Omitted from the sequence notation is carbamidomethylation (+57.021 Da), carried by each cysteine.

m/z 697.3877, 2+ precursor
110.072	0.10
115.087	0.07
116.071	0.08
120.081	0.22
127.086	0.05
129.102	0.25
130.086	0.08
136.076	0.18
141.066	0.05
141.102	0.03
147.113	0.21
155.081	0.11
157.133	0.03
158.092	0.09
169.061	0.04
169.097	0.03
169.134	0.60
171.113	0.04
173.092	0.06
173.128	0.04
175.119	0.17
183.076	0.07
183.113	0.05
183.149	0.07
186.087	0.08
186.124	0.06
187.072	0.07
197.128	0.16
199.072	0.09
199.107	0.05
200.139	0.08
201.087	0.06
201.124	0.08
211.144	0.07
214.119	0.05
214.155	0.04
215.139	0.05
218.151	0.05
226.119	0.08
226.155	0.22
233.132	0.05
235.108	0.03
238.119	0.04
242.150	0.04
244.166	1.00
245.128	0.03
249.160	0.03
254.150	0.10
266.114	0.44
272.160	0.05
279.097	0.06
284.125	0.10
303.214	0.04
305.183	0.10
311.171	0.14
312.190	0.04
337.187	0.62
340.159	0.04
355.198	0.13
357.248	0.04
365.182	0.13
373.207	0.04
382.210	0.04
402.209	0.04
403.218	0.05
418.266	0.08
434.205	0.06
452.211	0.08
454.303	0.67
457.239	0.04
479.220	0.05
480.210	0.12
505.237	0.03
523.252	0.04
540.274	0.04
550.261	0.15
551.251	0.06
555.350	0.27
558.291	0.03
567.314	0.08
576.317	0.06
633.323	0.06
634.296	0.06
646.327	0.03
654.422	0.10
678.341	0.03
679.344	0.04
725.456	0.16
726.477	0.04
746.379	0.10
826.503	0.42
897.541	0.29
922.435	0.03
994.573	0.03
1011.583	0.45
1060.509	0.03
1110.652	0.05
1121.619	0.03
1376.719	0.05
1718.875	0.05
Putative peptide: EGPVNATAVTPLPK (prob. 99%)
Calculated monoisotopic mass: 1392.7613 Da; Share of listed intensity explained: 65%; Bonds covered: 12 of 13; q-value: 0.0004
Peak assignments: y2 at 244.17, y4 at 454.30, int. PV-28 at 169.13, y10 at 1011.58, b3-18 at 266.11, y8 at 826.50, y9 at 897.54, y5 at 555.35, y1-18 at 129.10, y2-18 at 226.16, y1 at 147.11, y7 at 725.46, int. PV at 197.13, b6-18 at 550.26, int. PVN at 311.17, b4-18 at 365.18, b5-17 at 480.21, int. GP at 155.08, y6 at 654.42, int. GPV at 254.15, b3 at 284.13, int. NA-28 at 158.09, int. NA at 186.09, int. VT at 201.12, y1-17 at 130.09, int. PL at 211.14, int. PL-28 at 183.15, b2 at 187.07, b6-17 at 551.25, int. AT at 173.09, int. VN-28 at 186.12, int. GP-28 at 127.09, y11 at 1110.65, int. VT-18 at 183.11, b5-18 at 479.22, int. TP at 199.11, int. TAV at 272.16, int. VN at 214.12, int. AV at 171.11, int. TAVT at 373.21, y3 at 357.25, b2-18 at 169.06, int. TPL at 312.19, int. PVNA at 382.21, int. VT-28 at 173.13

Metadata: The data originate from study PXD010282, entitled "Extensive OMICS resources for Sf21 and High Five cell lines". Organisms in this study: Spodoptera frugiperda and Trichoplusia ni. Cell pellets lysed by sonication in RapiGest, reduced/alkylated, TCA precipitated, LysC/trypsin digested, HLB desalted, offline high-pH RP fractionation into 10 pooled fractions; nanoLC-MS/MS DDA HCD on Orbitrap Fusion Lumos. The sample: strain: Sf21; material: cells; extract: tryptic peptides, high pH reversed-phase prefractionated; method: MaxQuant Andromeda peak list, HCD FTMS. Proteins were digested with trypsin. The software merged each recognised isotope cluster into one peak at charge 1.